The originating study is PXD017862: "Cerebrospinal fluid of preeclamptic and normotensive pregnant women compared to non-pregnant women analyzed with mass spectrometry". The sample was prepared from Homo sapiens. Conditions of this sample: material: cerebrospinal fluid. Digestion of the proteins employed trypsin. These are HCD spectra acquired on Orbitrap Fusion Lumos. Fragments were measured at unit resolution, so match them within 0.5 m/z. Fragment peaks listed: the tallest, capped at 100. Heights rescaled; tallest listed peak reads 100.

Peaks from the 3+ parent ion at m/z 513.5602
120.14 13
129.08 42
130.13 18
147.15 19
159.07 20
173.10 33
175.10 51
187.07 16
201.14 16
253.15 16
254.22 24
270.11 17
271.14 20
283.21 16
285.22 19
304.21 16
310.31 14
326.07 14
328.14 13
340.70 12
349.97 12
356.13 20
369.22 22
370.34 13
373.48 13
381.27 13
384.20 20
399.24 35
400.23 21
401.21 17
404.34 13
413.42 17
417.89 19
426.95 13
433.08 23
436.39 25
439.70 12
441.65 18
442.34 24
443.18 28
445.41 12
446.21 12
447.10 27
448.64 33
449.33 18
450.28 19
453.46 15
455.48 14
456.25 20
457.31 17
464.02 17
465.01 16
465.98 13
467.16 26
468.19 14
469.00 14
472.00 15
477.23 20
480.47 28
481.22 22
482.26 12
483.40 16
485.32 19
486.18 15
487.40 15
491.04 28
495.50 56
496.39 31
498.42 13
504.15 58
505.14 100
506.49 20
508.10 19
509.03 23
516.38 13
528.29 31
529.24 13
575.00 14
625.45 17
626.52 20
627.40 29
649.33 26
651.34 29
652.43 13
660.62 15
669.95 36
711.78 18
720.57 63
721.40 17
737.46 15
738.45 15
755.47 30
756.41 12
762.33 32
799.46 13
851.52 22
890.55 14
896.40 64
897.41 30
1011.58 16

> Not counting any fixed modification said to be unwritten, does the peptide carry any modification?
None.

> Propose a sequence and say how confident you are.
VTSCHDPGDVEHSR, probability 99%

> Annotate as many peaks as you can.
173.10  a2
175.10  y1
201.14  b2
381.27  y3-H2O
399.24  y3
448.64  y8++
506.49  y9++ or b10++
528.29  y4 or b5
575.00  y10++
626.52  y11++
627.40  y5
669.95  y12++
720.57  y13++
799.46  y7
896.40  y8
897.41  y8 iso1